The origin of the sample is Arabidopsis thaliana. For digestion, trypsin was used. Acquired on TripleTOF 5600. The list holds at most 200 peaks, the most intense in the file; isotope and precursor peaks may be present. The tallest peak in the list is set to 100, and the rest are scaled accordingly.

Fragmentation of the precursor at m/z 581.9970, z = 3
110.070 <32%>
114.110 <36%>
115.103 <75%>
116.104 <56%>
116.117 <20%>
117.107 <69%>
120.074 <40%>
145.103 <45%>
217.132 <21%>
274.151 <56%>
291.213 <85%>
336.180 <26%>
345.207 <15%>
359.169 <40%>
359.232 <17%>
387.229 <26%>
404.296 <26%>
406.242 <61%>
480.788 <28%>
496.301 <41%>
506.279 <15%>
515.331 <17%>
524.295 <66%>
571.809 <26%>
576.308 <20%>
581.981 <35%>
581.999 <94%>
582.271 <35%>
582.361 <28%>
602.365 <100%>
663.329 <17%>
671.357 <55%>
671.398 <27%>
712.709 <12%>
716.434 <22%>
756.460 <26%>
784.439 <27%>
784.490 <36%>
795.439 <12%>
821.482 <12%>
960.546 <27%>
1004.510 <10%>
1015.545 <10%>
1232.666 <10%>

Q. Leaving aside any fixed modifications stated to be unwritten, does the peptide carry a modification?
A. Yes, it is modified: an iTRAQ 4-plex tag on the N-terminus and an iTRAQ 4-plex tag on K12.

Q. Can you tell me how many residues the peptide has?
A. Length: 12 residues.

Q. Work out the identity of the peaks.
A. H immonium = 110.070 | reporter = 114.110 | reporter = 115.103 | reporter = 116.104 | reporter = 116.117 | reporter = 117.107 | b1 = 274.151 | y1 = 291.213 | b4^2 = 336.180 | internal-PFN = 359.169 | b2 = 387.229 | y2 = 406.242 | a3 = 496.301 | b3-18 = 506.279 | b3 = 524.295 | b8^2 = 571.809 | precursor-17^3 = 576.308 | y4 = 602.365 | b4 = 671.357 | b5 = 784.439

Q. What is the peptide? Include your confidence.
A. [+144.1021]-EIHFLPFNPVDK[+144.1021]
Conf.: 99%
Other possibilities: none in contention